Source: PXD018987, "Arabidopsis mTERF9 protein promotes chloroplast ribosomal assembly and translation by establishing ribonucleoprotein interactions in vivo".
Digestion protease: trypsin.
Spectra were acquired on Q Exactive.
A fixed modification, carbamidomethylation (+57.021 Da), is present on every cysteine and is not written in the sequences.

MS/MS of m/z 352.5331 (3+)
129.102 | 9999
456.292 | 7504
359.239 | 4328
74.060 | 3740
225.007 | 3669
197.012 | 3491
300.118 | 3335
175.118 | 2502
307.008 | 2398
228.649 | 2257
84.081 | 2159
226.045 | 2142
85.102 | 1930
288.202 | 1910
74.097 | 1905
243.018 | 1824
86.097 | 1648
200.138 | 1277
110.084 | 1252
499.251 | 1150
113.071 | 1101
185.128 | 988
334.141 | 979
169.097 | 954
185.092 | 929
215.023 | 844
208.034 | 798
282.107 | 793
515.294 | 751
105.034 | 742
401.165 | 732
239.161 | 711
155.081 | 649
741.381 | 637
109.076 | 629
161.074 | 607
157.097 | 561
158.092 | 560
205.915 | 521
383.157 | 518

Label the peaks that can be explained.
imm(T) = 74.060; imm(K-17) = 84.081; imm(L/I) = 86.097; y1-17 = 158.092; y1 = 175.118; b2 = 200.138; y4^2 = 228.649; PSD-18 internal = 282.107; y2 = 288.202; PSD internal = 300.118; y3 = 359.239; PSDT internal = 401.165; y4 = 456.292; b5 = 499.251; y7-18 = 741.381

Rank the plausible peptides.
AKPSDTPALR (firm, 99%)

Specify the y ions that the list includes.
y1, y2, y3 and y4.

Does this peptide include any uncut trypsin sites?
Zero.

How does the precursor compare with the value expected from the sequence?
Since the calculated m/z is 352.5330, the error works out to +0.3 ppm.

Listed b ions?
b2 and b5.